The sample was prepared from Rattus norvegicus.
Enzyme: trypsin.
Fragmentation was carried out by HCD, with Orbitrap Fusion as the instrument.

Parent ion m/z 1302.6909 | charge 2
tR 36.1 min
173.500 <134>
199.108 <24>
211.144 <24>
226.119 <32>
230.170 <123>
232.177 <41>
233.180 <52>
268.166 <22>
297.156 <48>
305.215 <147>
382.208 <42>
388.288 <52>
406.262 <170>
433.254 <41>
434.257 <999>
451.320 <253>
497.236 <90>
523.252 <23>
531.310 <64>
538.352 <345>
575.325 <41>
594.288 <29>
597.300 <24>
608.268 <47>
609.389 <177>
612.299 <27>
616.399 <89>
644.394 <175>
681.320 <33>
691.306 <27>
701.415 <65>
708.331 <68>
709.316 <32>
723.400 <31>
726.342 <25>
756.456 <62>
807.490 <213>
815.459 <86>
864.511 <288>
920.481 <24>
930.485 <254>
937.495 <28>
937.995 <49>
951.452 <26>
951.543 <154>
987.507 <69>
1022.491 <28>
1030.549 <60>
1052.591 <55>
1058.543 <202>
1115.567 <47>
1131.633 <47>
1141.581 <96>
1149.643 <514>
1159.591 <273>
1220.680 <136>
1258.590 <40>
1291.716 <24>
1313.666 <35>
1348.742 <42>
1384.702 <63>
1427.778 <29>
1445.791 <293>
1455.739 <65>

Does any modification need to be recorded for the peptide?
Yes. Modification(s): a TMTpro tag on the N-terminus and a TMTpro tag on K22.

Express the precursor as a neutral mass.
2603.367 Da; that is (m/z − 1.00728) times 2.

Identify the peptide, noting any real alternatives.
(tmtpro)-EPLGNDGATPGAAPTSGPTASK(tmtpro)
Conf.: high

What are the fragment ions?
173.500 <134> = none
199.108 <24> = TP internal
211.144 <24> = PL internal
226.119 <32> = PGA internal
230.170 <123> = none
232.177 <41> = none
233.180 <52> = none
268.166 <22> = PLG internal
297.156 <48> = PGAA internal
305.215 <147> = cleaved tag
382.208 <42> = PLGN internal
388.288 <52> = none
406.262 <170> = a1
433.254 <41> = none
434.257 <999> = b1
451.320 <253> = y1
497.236 <90> = PLGND internal
523.252 <23> = none
531.310 <64> = b2
538.352 <345> = y2
575.325 <41> = none
594.288 <29> = none
597.300 <24> = none
608.268 <47> = none
609.389 <177> = y3
612.299 <27> = none
616.399 <89> = a3
644.394 <175> = b3
681.320 <33> = none
691.306 <27> = none
701.415 <65> = b4
708.331 <68> = none
709.316 <32> = none
723.400 <31> = y13++
726.342 <25> = none
756.456 <62> = none
807.490 <213> = y5
815.459 <86> = b5
864.511 <288> = y6
920.481 <24> = none
930.485 <254> = b6
937.495 <28> = none
937.995 <49> = none
951.452 <26> = none
951.543 <154> = y7
987.507 <69> = b7
1022.491 <28> = none
1030.549 <60> = a8
1052.591 <55> = y8
1058.543 <202> = b8
1115.567 <47> = none
1131.633 <47> = y9-H2O
1141.581 <96> = b9-H2O
1149.643 <514> = y9
1159.591 <273> = b9
1220.680 <136> = y10
1258.590 <40> = none
1291.716 <24> = y11
1313.666 <35> = b11
1348.742 <42> = y12
1384.702 <63> = b12
1427.778 <29> = y13-H2O
1445.791 <293> = y13
1455.739 <65> = b13

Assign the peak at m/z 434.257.
The identity of the m/z 434.257 peak is b1: the first residue (E), charge 1+.

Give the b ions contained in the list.
b1, b2, b3, b4, b5, b6, b7, b8, b9, b11, b12 and b13.

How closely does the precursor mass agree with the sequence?
m/z (calc) = 1302.6917; error = -0.6 ppm.

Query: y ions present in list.
y1, y2, y3, y5, y6, y7, y8, y9, y10, y11, y12 and y13.